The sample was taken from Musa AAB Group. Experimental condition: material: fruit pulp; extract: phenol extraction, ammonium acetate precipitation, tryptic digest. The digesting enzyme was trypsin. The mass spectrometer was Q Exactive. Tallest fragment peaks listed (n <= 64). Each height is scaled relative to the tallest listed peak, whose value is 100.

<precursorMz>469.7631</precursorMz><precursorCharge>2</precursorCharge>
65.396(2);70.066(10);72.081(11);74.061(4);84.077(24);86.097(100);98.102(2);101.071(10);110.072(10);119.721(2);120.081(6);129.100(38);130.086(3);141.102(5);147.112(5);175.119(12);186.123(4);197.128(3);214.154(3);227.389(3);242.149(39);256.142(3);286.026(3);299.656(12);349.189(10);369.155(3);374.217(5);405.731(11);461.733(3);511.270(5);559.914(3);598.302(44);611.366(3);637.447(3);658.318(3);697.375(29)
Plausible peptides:
#1 GAIVSHAQR (0.99)
Chemical formula: C39H67N15O12
Precursor mass error: +2.4 ppm
Matched intensity: 70%
Bond coverage: 6 of 8
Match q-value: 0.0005
Neutral mass: 937.512 Da
Labelled peaks:
65.396(2) (?);70.066(10) (?);72.081(11) (Imm-V);74.061(4) (?);84.077(24) (?);86.097(100) (Imm-L/I);98.102(2) (?);101.071(10) (a2+);110.072(10) (Imm-H);119.721(2) (?);120.081(6) (?);129.100(38) (?);130.086(3) (?);141.102(5) (?);147.112(5) (?);175.119(12) (y1+);186.123(4) (?);197.128(3) (?);214.154(3) (a3+);227.389(3) (?);242.149(39) (b3+);256.142(3) (y4++);286.026(3) (?);299.656(12) (y5++);349.189(10) (y6++);369.155(3) (?);374.217(5) (y3+);405.731(11) (y7++);461.733(3) (?);511.270(5) (y4+);559.914(3) (?);598.302(44) (y5+);611.366(3) (?);637.447(3) (?);658.318(3) (?);697.375(29) (y6+)